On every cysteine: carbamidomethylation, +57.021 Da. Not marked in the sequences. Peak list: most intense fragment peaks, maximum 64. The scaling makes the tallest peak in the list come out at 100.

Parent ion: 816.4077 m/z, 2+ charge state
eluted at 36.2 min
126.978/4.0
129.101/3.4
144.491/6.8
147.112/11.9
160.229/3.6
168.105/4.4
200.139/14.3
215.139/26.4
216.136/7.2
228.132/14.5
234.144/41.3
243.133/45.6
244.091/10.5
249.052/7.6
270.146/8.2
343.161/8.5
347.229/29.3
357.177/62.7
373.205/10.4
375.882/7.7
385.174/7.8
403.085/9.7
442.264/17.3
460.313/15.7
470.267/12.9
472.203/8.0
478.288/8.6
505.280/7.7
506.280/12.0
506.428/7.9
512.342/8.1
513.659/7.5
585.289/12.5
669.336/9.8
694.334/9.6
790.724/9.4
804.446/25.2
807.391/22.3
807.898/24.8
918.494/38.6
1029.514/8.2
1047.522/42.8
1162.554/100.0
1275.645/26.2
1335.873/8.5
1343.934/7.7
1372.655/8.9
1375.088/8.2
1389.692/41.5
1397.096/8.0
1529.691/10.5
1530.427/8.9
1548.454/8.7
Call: LENLDENSQELLSK, 0.99
Modifications: none | Theoretical neutral mass: 1630.8050 Da | Mass error: -2.5 ppm | Backbone bonds with an ion: 10 of 13 | Precursor neutral mass: 1630.801 Da
Fragment annotation:
126.978/4.0 (unassigned)
129.101/3.4 (y1-H2O)
144.491/6.8 (unassigned)
147.112/11.9 (y1)
160.229/3.6 (unassigned)
168.105/4.4 (unassigned)
200.139/14.3 (internal-NL-CO)
215.139/26.4 (a2)
216.136/7.2 (y2-H2O)
228.132/14.5 (internal-NL)
234.144/41.3 (y2)
243.133/45.6 (b2)
244.091/10.5 (internal-EN)
249.052/7.6 (unassigned)
270.146/8.2 (unassigned)
343.161/8.5 (internal-NLD)
347.229/29.3 (y3)
357.177/62.7 (b3)
373.205/10.4 (unassigned)
375.882/7.7 (unassigned)
385.174/7.8 (unassigned)
403.085/9.7 (unassigned)
442.264/17.3 (a4)
460.313/15.7 (y4)
470.267/12.9 (b4)
472.203/8.0 (internal-ENLD)
478.288/8.6 (unassigned)
505.280/7.7 (unassigned)
506.280/12.0 (unassigned)
506.428/7.9 (unassigned)
512.342/8.1 (unassigned)
513.659/7.5 (unassigned)
585.289/12.5 (b5)
669.336/9.8 (unassigned)
694.334/9.6 (unassigned)
790.724/9.4 (unassigned)
804.446/25.2 (y7)
807.391/22.3 (precursor-H2O++)
807.898/24.8 (precursor-NH3++)
918.494/38.6 (y8)
1029.514/8.2 (y9-H2O)
1047.522/42.8 (y9)
1162.554/100.0 (y10)
1275.645/26.2 (y11)
1335.873/8.5 (unassigned)
1343.934/7.7 (unassigned)
1372.655/8.9 (y12-NH3)
1375.088/8.2 (unassigned)
1389.692/41.5 (y12)
1397.096/8.0 (unassigned)
1529.691/10.5 (unassigned)
1530.427/8.9 (unassigned)
1548.454/8.7 (unassigned)

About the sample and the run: Conditions of this sample: run type: standard. Fragment ions were generated by HCD. Origin: chemical peptide synthesis.